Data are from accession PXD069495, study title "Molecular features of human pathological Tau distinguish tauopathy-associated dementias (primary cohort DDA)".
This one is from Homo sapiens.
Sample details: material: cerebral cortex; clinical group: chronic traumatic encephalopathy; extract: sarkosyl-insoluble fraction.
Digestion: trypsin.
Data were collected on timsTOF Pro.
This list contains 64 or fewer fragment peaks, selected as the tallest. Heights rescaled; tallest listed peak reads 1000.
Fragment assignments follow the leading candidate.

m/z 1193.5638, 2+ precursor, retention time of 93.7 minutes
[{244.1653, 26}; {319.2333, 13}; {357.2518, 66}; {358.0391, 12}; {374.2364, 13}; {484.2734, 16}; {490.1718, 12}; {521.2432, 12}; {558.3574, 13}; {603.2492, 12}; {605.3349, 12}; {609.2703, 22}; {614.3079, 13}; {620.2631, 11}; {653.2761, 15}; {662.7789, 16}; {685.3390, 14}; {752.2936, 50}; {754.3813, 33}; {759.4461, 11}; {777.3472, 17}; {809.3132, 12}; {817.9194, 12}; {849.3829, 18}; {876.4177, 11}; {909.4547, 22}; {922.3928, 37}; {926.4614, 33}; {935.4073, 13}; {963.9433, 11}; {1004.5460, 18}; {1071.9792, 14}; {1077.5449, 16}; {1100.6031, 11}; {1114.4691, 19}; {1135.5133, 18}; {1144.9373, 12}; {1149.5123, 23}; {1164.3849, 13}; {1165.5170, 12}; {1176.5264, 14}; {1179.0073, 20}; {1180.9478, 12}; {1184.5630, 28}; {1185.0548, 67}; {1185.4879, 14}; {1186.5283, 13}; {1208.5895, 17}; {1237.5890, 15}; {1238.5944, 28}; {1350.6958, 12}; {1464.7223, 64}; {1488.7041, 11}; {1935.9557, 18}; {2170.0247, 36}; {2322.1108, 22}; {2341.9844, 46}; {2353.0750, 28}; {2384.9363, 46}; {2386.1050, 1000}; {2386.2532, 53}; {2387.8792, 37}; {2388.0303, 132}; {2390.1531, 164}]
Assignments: 244.17 = y2, 357.25 = y3, 752.29 = b6, 759.45 = y7, 809.31 = b7, 817.92 = y15++, 922.39 = b8, 1149.51 = b10, 1184.56 = parent-H2O++, 1185.05 = parent-NH3++, 1237.59 = y11, 1350.70 = y12, 1464.72 = y13, 1935.96 = y17, 2170.02 = y19, 2386.11 = parent
Shortlist:
1) TDFSWDGINLSM(ox)EDTTSILPK - very strong, 99%
Elemental formula: C104H160N24O38S | Monoisotopic mass: 2385.1046 Da | Explained intensity: 56% | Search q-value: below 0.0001 | From protein: Protein FAM131B (FAM131B, Q86XD5) | Position in protein: 22-42 | Protein's organism: Homo sapiens | Observed mass: 2385.113 Da | Order taken from the database: T1-D2, F3-S4, W5-D6, S11-D14, T15-I18, P20-K21